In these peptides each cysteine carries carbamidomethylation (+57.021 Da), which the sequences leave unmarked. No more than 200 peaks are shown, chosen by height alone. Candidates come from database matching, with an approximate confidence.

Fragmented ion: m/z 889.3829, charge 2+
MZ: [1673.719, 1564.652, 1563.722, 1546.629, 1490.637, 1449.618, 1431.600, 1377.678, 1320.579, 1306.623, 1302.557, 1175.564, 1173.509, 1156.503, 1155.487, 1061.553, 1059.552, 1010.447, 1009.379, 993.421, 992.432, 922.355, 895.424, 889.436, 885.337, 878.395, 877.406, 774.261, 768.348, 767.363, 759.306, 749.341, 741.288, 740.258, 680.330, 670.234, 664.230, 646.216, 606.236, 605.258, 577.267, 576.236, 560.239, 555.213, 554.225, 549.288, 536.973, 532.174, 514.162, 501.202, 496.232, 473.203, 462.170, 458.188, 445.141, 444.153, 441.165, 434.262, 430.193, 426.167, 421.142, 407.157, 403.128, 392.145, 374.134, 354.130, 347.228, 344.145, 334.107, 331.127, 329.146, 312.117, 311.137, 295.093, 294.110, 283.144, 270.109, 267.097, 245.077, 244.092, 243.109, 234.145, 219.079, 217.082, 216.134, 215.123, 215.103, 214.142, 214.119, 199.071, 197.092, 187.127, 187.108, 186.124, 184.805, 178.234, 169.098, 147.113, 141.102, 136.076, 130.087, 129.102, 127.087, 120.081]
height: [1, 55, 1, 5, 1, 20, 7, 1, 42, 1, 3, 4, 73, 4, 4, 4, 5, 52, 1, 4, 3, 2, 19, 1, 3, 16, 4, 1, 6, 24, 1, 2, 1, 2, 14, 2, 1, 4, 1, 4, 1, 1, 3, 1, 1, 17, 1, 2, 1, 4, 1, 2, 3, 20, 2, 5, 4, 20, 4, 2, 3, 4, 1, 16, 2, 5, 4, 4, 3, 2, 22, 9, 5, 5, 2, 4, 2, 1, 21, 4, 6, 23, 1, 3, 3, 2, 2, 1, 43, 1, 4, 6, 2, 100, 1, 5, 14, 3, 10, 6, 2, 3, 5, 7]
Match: NVDEFYDQSMDSISK [0.99]
Modifications: none; Formula: C75H112N18O30S; Calculated mass: 1776.7512 Da; Matched intensity: 83%; Bonds covered: 13 of 14; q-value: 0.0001; From protein: Nuclear cap-binding protein subunit 3 (LOC113506120, A0A7E5WVB3); Position in protein: 205-219; Species: Trichoplusia ni; Precursor neutral mass: 1776.751 Da; Residues whose order the peaks leave open: N1-V2
Assigned peaks:
120.081  imm F
129.102  y1-H2O
130.087  y1-NH3
136.076  imm Y
147.113  y1
186.124  a2
187.108  internal VD-CO
187.127  a2+i
197.092  b2-NH3
214.119  b2
215.103  internal VD
215.123  b2+i
216.134  y2-H2O
217.082  internal DE-CO
219.079  internal SM
234.145  y2
244.092  internal DQ
245.077  internal DE
311.137  b3-H2O
312.117  b3-NH3
329.146  b3
331.127  internal DQS
334.107  internal SMD
344.145  internal VDE
347.228  y3
374.134  internal DEF-H2O
392.145  internal DEF
407.157  internal YDQ
421.142  internal SMDS
426.167  internal FYD
430.193  a4
434.262  y4
441.165  b4-NH3
458.188  b4
549.288  y5
554.225  internal FYDQ
555.213  internal DEFY
605.258  b5
680.330  y6
767.363  y7
877.406  y8-H2O
878.395  y8-NH3
895.424  y8
992.432  y9-H2O
993.421  y9-NH3
1010.447  y9
1173.509  y10
1302.557  y11-H2O
1320.579  y11
1431.600  y12-H2O
1449.618  y12
1546.629  y13-H2O
1564.652  y13

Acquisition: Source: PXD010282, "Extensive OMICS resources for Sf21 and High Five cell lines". Species listed for the study: Spodoptera frugiperda and Trichoplusia ni. Sample details: strain: High Five; material: cells; extract: tryptic peptides, high pH reversed-phase prefractionated; method: MaxQuant Andromeda peak list, HCD FTMS. Protein cleavage by trypsin. Processing: isotope clusters collapsed and converted to charge 1; other peaks left as measured.